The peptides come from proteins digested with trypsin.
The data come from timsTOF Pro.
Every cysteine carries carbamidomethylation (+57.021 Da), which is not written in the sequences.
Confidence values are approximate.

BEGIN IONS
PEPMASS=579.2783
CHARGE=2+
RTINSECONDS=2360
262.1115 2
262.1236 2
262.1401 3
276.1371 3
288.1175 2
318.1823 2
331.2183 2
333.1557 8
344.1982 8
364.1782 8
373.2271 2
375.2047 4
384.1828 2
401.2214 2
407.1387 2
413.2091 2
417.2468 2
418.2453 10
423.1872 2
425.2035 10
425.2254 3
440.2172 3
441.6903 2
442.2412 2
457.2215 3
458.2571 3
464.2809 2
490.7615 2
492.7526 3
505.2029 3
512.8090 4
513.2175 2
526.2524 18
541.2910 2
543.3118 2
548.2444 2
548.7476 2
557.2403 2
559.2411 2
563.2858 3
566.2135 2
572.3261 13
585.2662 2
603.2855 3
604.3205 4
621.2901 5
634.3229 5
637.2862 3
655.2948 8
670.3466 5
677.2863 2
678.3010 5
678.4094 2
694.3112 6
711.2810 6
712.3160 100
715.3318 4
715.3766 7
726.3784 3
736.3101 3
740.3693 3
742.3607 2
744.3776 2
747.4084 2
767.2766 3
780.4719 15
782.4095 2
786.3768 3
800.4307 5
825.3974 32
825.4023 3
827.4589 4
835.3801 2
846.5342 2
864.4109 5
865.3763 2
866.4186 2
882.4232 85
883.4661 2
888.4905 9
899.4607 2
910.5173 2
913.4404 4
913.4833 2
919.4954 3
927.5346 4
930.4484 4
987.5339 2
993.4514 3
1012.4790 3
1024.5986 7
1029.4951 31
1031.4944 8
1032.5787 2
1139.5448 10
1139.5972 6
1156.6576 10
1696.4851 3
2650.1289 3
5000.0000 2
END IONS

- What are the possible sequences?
  GAFGLGETYDK
P(correct): 99%

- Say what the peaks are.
  y2 = 262.1401 | b3 = 276.1371 | int. GET = 288.1175 | int. FGL = 318.1823 | b4 = 333.1557 | int. FGLG = 375.2047 | y3 = 425.2035 | y4 = 526.2524 | y5-H2O = 637.2862 | y5 = 655.2948 | y6-H2O = 694.3112 | y6 = 712.3160 | y7 = 825.3974 | y8-H2O = 864.4109 | y8 = 882.4232 | y9 = 1029.4951

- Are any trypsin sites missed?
  None present.

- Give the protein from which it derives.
  CHHC U11-48K-type domain-containing protein (XAT740_LOCUS25179, A0A814YGR3, Adineta ricciae), residues 329 to 339; it is shared, with other genes numbering 8.